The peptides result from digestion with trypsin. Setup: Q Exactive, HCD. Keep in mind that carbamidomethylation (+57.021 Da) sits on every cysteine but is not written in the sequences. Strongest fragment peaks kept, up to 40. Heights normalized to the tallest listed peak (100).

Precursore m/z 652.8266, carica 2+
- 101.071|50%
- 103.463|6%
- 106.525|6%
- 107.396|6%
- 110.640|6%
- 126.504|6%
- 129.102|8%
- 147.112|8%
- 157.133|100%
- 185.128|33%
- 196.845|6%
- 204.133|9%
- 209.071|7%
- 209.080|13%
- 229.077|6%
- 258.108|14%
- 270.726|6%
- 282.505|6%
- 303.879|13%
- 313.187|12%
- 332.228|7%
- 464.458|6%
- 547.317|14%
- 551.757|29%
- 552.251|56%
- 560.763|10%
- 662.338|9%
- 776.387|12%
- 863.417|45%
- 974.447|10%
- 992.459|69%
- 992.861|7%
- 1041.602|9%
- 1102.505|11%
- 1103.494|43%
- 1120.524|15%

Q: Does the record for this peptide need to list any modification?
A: No modification to report.

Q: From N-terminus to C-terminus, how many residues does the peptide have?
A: It has 12 residues.

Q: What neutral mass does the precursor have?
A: 1303.639 Da; that is (m/z − 1.00728) times 2.

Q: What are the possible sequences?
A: AIQESNDTNKGK
Probability: 99%
Runners-up: none

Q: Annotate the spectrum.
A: 101.071 = imm Q, 129.102 = y1-H2O, 147.112 = y1, 157.133 = a2, 185.128 = b2, 204.133 = y2, 258.108 = QE internal, 313.187 = b3, 332.228 = y3, 547.317 = y5, 551.757 = y10-H2O++, 552.251 = y10-NH3++, 560.763 = y10++, 662.338 = y6, 776.387 = y7, 863.417 = y8, 974.447 = y9-H2O, 992.459 = y9, 1102.505 = y10-H2O, 1103.494 = y10-NH3, 1120.524 = y10

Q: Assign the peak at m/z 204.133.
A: m/z 204.133 is y2: the last 2 residues (GK), charge 1+.